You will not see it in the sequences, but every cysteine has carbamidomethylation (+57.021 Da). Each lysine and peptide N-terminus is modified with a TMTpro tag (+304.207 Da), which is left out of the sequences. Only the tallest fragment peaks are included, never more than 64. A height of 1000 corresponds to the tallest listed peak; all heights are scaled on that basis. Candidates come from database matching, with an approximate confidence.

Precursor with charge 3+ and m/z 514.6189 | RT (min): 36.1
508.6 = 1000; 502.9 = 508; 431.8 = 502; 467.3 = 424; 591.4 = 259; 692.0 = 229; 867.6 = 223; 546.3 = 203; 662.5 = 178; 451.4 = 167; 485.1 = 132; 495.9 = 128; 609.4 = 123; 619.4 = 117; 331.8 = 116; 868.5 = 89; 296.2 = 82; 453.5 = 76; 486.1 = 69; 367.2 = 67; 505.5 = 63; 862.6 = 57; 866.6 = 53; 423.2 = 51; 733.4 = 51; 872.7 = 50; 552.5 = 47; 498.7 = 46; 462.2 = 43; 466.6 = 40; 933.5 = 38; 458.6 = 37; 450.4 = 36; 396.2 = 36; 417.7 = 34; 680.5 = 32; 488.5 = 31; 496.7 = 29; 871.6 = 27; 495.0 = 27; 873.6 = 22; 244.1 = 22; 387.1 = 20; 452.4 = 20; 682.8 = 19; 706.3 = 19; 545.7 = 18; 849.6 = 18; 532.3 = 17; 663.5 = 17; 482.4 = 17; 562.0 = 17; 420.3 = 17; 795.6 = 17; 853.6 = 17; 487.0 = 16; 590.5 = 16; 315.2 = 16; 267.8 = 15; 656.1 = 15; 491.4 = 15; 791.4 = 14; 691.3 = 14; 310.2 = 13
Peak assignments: 508.6: precursor-H2O^3+, 431.8: b5^2+, 467.3: b6^2+, 591.4: a3 or y3-H2O, 546.3: b8^2+, 662.5: y4-H2O, 451.4: y1, 495.9: b7^2+, 609.4: y3, 619.4: b3, 331.8: y4-H2O^2+, 367.2: b4^2+, 862.6: b5, 733.4: b4, 552.5: y2, 462.2: y6^2+, 933.5: b6, 680.5: y4, 452.4: y1 isotope, 663.5: y4-H2O isotope
First choice: DAQNEAGTK
Match probability: 99%
Modified residues: only the fixed ones
Chemical formula: C52[13C]14H110N14[15N]4O23
Error: +0.4 ppm
Explained intensity: 61%
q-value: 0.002
Source protein: Small ribosomal subunit protein uS19 (rpsS, A0A5P2BKG8)
Protein's organism: Streptomyces venezuelae
Measured neutral mass: 1540.835 Da
Termini: one end was not made by the enzyme

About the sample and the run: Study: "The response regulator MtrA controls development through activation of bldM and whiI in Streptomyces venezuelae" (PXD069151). The sample was sourced from Streptomyces venezuelae. Proteolysis: trypsin. Acquisition: CID on Orbitrap Eclipse. Fragments were measured at unit resolution, so match them within 0.5 m/z.